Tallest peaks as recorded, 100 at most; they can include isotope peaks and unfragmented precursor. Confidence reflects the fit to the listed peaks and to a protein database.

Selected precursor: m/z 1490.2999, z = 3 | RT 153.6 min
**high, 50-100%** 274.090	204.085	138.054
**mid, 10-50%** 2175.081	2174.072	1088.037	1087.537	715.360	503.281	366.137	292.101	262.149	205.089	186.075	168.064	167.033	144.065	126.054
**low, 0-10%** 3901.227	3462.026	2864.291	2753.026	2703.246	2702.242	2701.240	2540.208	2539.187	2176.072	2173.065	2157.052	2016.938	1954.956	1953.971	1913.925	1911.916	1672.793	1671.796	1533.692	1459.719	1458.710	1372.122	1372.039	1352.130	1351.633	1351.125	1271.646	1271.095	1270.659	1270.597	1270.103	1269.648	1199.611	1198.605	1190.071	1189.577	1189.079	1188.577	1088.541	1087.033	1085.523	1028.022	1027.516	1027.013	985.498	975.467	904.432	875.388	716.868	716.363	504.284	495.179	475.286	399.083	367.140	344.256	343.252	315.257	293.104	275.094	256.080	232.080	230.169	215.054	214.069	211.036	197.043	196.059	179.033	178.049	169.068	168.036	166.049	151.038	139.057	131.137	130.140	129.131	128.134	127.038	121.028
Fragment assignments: 262.149 = y2 +SR, 343.252 = b1 +[+229.1629]-L, 503.281 = b2 +C[+57.0215], 715.360 = b4 +PD, 875.388 = b5 +C[+57.0215], 1085.523 = b7 +PL, 1198.605 = b8 +L, 1269.648 = b9 +A, 315.257 = a1, 475.286 = a2, 138.054 = oxonium HexNAc fragment, 144.065 = oxonium HexNAc fragment, 168.064 = oxonium HexNAc-2H2O, 186.075 = oxonium HexNAc-H2O, 204.085 = oxonium HexNAc, 366.137 = oxonium HexHexNAc, 985.498 = Y0^2, 1087.033 = Y1^2, 1188.577 = Y2^2, 2173.065 = Y1, 230.169 = intact tag, 128.134 = reporter, 129.131 = reporter, 130.140 = reporter, 131.137 = reporter, 139.057 = oxonium HexNAc fragment iso1, 169.068 = oxonium HexNAc-2H2O iso1, 205.089 = oxonium HexNAc iso1, 344.256 = b1 iso1, 367.140 = oxonium HexHexNAc iso1, 504.284 = b2 iso1, 716.363 = b4 iso1, 1087.537 = Y1^2 iso1, 1088.037 = Y1^2 iso2, 1088.541 = Y1^2 iso3, 1189.079 = Y2^2 iso1, 1189.577 = Y2^2 iso2, 1190.071 = Y2^2 iso3, 1199.611 = b8 iso1, 1270.659 = b9 iso1, 2174.072 = Y1 iso1, 2175.081 = Y1 iso2, 2176.072 = Y1 iso3
First choice: [+229.1629]-LC[+57.0215]PDC[+57.0215]PLLAPLNDSR, glycosylated (about 2499 Da of glycan, composition uncertain) [90%]
Precursor neutral mass: 4467.878 Da

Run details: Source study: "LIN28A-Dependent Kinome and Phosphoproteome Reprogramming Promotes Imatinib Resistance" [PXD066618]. Organism(s): Homo sapiens. The proteins had been digested by trypsin. Spectra from Q Exactive Plus, fragmentation method HCD.